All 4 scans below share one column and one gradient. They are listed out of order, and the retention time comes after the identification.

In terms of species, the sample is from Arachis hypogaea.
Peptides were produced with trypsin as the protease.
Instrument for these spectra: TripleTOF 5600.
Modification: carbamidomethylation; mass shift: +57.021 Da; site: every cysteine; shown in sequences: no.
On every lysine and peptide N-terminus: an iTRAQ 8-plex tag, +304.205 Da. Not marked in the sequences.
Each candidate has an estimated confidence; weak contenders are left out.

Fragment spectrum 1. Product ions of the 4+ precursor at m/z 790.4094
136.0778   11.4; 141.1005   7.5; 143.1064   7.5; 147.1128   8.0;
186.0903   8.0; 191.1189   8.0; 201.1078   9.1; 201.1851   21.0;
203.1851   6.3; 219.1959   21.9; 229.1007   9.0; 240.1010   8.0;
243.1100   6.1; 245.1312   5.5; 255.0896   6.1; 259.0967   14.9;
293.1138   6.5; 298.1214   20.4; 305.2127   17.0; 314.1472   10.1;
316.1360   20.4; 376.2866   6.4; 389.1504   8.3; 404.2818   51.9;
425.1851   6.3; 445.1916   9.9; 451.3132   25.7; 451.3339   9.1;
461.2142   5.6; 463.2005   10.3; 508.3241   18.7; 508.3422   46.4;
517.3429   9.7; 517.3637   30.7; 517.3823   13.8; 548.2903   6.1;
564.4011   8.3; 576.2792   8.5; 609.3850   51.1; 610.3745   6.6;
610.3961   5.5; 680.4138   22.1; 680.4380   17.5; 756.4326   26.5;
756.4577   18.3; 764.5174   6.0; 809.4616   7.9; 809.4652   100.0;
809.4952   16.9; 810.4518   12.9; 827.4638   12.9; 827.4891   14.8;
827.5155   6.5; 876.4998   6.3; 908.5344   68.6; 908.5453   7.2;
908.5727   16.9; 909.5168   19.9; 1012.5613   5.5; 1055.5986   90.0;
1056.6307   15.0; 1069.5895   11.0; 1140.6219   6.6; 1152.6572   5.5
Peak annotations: 451.31 -> y1 +K, 508.34 -> y2 +G, 609.39 -> y3 +T, 756.46 -> y4 +F, 827.49 -> y5 +A, 1012.56 -> y7 +GQ, 1069.59 -> y8 +G, 1140.62 -> y9 +A, 404.28 -> b1 +V, 517.36 -> b2 +L, 680.44 -> b3 +Y, 809.47 -> b4 +E, 908.53 -> b5 +V, 1055.60 -> b6 +F, 1152.66 -> b7 +P, 809.50 -> y5-H2O, 810.45 -> y5-NH3, 376.29 -> a1, 229.10 -> int(PM), 243.11 -> int(GGQ), 245.13 -> int(LM), 293.11 -> int(YE), 314.15 -> int(QAGG), 389.15 -> int(MEQ), 463.20 -> int(FPMS), 576.28 -> int(PMSFL), 136.08 -> imm. Y, 305.21 -> intact tag
Interpretation: VLYEVFPMSFLMEQAGGQAFTGK - 0.99
Elution time: 60.8 minutes

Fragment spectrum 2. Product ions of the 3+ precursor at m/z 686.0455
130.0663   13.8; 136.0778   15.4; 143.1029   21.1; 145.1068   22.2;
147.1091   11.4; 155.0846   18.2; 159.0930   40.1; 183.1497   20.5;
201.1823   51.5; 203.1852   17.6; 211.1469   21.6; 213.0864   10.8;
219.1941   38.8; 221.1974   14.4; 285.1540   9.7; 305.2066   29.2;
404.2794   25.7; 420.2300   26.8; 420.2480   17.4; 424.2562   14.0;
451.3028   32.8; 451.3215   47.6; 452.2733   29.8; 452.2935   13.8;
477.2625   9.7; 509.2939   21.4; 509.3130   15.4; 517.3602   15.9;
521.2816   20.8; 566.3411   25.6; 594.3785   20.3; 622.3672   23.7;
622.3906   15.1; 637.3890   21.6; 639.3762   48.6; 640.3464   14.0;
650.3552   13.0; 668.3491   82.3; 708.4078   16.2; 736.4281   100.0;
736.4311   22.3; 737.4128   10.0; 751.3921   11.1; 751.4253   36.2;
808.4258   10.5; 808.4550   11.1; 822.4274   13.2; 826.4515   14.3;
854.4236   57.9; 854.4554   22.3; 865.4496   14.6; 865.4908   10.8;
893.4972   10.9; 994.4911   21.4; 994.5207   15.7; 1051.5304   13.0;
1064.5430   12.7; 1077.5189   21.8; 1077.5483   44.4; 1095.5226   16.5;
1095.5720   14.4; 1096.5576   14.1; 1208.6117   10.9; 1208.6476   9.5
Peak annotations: 451.32 -> y1 +K, 566.34 -> y2 +D, 637.39 -> y3 +A, 708.41 -> y4 +A, 893.50 -> y6 +NA, 420.23 -> b1 +D, 521.28 -> b2 +T, 668.35 -> b3 +F, 854.42 -> b4 +W, 1064.54 -> b6 +PI, 650.36 -> b3-H2O, 640.35 -> a3, 285.15 -> int(VNA), 159.09 -> imm. W
Interpretation: DTFWPIVNAAADK - 0.99
Elution time: 38.6 minutes

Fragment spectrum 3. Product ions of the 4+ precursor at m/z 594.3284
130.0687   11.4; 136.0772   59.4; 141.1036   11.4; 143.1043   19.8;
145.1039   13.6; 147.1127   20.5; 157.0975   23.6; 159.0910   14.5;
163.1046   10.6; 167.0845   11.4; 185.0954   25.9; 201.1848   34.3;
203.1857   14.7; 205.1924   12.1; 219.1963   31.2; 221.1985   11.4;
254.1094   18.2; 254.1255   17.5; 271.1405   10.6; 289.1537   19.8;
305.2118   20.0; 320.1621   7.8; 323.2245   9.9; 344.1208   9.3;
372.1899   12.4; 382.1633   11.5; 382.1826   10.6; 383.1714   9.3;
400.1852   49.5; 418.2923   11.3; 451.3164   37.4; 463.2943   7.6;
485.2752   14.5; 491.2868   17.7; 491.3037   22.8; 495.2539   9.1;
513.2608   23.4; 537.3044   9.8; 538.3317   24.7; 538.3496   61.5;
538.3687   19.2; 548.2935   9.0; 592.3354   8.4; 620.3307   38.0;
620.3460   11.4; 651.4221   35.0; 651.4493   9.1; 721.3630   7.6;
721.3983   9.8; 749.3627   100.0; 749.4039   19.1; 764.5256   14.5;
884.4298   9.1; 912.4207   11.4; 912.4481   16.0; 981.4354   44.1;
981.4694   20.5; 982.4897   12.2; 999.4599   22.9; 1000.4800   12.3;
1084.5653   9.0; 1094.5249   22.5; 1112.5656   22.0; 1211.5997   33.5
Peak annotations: 451.32 -> y1 +K, 538.35 -> y2 +S, 651.42 -> y3 +I, 764.53 -> y4 +I, 491.29 -> b1 +W, 620.33 -> b2 +E, 749.36 -> b3 +E, 912.45 -> b4 +Y, 999.46 -> b5 +S, 1112.57 -> b6 +L, 1211.60 -> b7 +V, 981.47 -> b5-H2O, 1094.52 -> b6-H2O, 463.29 -> a1, 592.34 -> a2, 513.26 -> int(PSSQI), 136.08 -> imm. Y, 159.09 -> imm. W, 305.21 -> intact tag
Interpretation: WEEYSLVPSSQIISK - 0.99
Elution time: 38.4 minutes

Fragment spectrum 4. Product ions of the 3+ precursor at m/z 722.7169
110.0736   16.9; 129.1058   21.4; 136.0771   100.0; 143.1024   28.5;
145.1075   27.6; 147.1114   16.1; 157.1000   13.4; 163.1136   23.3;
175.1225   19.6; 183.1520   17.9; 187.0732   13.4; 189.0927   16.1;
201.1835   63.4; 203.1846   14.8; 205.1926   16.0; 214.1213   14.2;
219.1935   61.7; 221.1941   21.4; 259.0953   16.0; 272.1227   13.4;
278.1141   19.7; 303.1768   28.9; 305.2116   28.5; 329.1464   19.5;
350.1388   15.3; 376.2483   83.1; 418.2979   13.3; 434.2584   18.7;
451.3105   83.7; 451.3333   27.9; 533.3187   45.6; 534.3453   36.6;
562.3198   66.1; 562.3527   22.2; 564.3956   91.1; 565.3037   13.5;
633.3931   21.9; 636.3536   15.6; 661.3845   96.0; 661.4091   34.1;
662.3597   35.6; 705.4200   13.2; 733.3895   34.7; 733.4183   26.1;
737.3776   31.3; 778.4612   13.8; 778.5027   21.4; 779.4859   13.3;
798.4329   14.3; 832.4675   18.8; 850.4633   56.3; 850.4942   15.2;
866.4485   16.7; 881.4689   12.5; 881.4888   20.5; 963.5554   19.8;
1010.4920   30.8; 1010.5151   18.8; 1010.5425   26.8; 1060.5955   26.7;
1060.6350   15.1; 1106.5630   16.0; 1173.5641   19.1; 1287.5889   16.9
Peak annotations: 303.18 -> y2 +QR, 565.30 -> y4 +VY, 636.35 -> y5 +A, 737.38 -> y6 +T, 850.46 -> y7 +I, 963.56 -> y8 +I, 1060.60 -> y9 +P, 434.26 -> b1 +E, 533.32 -> b2 +V, 662.36 -> b3 +E, 733.39 -> b4 +A, 832.47 -> b5 +V, 1106.56 -> b7 +CN, 136.08 -> imm. Y, 305.21 -> intact tag
Interpretation: EVEAVCNPIITAVYQR - 0.99
Elution time: 36.5 minutes